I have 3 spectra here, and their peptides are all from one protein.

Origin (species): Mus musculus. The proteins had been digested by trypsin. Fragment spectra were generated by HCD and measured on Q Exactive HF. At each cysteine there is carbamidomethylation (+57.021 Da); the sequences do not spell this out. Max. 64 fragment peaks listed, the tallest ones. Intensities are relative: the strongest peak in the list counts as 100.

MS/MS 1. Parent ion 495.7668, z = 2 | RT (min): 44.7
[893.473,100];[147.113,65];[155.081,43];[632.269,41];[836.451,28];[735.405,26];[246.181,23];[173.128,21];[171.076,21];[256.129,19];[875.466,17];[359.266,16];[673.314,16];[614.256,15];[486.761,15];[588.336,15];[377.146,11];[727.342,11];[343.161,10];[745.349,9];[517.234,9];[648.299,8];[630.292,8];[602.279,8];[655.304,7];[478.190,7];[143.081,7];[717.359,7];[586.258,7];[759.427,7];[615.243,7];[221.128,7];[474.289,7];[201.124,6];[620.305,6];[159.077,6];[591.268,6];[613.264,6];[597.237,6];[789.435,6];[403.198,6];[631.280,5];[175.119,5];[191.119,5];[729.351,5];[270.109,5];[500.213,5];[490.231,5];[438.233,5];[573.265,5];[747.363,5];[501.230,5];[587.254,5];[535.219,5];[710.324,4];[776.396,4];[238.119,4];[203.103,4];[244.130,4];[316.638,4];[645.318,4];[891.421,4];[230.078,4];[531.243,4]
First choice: PGTFNDLVK (0.99)
Assignments:
* 147.11 = y(1)
* 155.08 = b(2)
* 159.08 = int(GT)
* 230.08 = int(ND)
* 238.12 = b(3)-H2O
* 246.18 = y(2)
* 256.13 = b(3)
* 343.16 = int(NDL)
* 359.27 = y(3)
* 377.15 = int(FND)
* 403.20 = b(4)
* 438.23 = y(8)-H2O^2+
* 474.29 = y(4)
* 478.19 = int(TFND)
* 486.76 = precursor-H2O^2+
* 490.23 = int(FNDL)
* 500.21 = b(5)-NH3
* 588.34 = y(5)
* 614.26 = b(6)-H2O
* 615.24 = b(6)-NH3
* 632.27 = b(6)
* 717.36 = a(7)
* 727.34 = b(7)-H2O
* 735.41 = y(6)
* 745.35 = b(7)
* 836.45 = y(7)
* 875.47 = y(8)-H2O
* 893.47 = y(8)

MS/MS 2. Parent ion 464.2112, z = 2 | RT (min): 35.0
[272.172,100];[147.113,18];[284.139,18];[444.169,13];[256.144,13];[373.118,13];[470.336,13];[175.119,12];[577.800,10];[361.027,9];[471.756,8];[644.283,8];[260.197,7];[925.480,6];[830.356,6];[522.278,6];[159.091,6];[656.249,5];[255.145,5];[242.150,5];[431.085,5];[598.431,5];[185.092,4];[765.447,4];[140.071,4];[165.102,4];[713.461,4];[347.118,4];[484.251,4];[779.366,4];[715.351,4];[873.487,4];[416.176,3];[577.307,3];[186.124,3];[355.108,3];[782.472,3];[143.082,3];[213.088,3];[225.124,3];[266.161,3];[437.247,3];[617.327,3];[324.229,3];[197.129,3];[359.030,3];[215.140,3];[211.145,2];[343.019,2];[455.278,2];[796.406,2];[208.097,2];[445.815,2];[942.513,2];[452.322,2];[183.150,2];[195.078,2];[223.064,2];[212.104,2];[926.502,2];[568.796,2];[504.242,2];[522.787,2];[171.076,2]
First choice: PWCPDPR (0.95)
Assignments:
* 159.09 = immonium W
* 175.12 = y(1)
* 185.09 = int(PD-CO)
* 213.09 = int(PD)
* 255.15 = y(2)-NH3
* 256.14 = a(2)
* 272.17 = y(2)
* 284.14 = b(2)
* 347.12 = int(WC)
* 373.12 = int(CPD)
* 416.18 = a(3)
* 444.17 = b(3)
* 484.25 = y(4)
* 644.28 = y(5)
* 656.25 = b(5)
* 830.36 = y(6)

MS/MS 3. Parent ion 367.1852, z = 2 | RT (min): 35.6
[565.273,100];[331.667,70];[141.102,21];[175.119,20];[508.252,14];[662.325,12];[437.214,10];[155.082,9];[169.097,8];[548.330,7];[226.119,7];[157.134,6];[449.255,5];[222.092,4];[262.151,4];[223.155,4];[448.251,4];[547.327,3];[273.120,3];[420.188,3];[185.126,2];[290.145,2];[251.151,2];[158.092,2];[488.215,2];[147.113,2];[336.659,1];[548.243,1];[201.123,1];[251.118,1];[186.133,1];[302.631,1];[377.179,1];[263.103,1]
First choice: APGAFDR (0.99)
Assignments:
* 141.10 = a(2)
* 155.08 = int(PG)
* 158.09 = y(1)-NH3
* 169.10 = b(2)
* 175.12 = y(1)
* 226.12 = b(3)
* 263.10 = int(FD)
* 273.12 = y(2)-NH3
* 290.15 = y(2)
* 331.67 = y(6)^2+
* 420.19 = y(3)-NH3
* 437.21 = y(3)
* 488.22 = int(PGAFD)
* 508.25 = y(4)
* 548.24 = y(5)-NH3
* 565.27 = y(5)
* 662.33 = y(6)

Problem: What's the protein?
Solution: Platelet glycoprotein V (Gp5, O08742).

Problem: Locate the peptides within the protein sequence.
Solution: PGTFNDLVK (91-99), APGAFDR (234-240), PWCPDPR (470-476).

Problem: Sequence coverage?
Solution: That is 23 of 567 residues, so 4%.